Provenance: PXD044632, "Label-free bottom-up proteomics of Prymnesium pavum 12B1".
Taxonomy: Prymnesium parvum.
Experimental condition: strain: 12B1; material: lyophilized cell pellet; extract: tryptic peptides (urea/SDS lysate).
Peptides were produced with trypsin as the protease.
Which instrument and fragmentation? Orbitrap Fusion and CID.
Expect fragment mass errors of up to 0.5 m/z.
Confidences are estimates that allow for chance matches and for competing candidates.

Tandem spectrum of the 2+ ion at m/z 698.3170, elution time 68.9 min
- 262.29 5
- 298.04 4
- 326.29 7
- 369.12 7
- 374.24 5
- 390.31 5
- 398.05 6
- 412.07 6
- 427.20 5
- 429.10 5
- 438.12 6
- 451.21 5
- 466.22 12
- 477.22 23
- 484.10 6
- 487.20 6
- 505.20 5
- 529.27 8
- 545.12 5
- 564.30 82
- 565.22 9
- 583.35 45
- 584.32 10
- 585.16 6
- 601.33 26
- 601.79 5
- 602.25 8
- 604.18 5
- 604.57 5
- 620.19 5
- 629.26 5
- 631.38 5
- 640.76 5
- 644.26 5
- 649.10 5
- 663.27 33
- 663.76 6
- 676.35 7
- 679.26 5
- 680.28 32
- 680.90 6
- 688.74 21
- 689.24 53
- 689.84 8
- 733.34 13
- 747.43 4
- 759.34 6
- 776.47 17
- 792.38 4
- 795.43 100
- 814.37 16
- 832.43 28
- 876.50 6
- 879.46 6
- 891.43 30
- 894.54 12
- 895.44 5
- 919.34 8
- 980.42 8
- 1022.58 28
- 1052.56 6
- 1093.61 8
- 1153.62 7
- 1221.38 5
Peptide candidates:
1. GMGGAMDLVSSQSR [99%]
Mods: none | Chemical formula: C54H94N18O21S2 | Calculated mass: 1394.6282 Da | Error: -6.3 ppm | Bond coverage: 10 of 13 | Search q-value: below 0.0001 | From protein: Succinyl-CoA--3-ketoacid-CoA transferase (AB1Y20_008428, A0AB34IQ95) | Organism: Prymnesium parvum | Neutral mass: 1394.619 Da
Peaks accounted for:
- 262.29 5 "y(2)"
- 298.04 4 "none"
- 326.29 7 "none"
- 369.12 7 "none"
- 374.24 5 "b(5)"
- 390.31 5 "y(3)"
- 398.05 6 "none"
- 412.07 6 "none"
- 427.20 5 "none"
- 429.10 5 "none"
- 438.12 6 "none"
- 451.21 5 "none"
- 466.22 12 "none"
- 477.22 23 "y(4) or a(6)"
- 484.10 6 "none"
- 487.20 6 "b(6)-H2O"
- 505.20 5 "b(6)"
- 529.27 8 "none"
- 545.12 5 "none"
- 564.30 82 "y(5)"
- 565.22 9 "y(5) isotope"
- 583.35 45 "none"
- 584.32 10 "none"
- 585.16 6 "none"
- 601.33 26 "none"
- 601.79 5 "none"
- 602.25 8 "none"
- 604.18 5 "none"
- 604.57 5 "none"
- 620.19 5 "b(7)"
- 629.26 5 "none"
- 631.38 5 "none"
- 640.76 5 "none"
- 644.26 5 "none"
- 649.10 5 "none"
- 663.27 33 "y(6)"
- 663.76 6 "none"
- 676.35 7 "none"
- 679.26 5 "none"
- 680.28 32 "none"
- 680.90 6 "none"
- 688.74 21 "none"
- 689.24 53 "precursor-H2O^2"
- 689.84 8 "none"
- 733.34 13 "b(8)"
- 747.43 4 "none"
- 759.34 6 "y(7)-NH3"
- 776.47 17 "y(7)"
- 792.38 4 "none"
- 795.43 100 "none"
- 814.37 16 "b(9)-H2O"
- 832.43 28 "b(9)"
- 876.50 6 "none"
- 879.46 6 "none"
- 891.43 30 "y(8)"
- 894.54 12 "none"
- 895.44 5 "none"
- 919.34 8 "b(10)"
- 980.42 8 "none"
- 1022.58 28 "y(9)"
- 1052.56 6 "none"
- 1093.61 8 "y(10)"
- 1153.62 7 "none"
- 1221.38 5 "b(13)"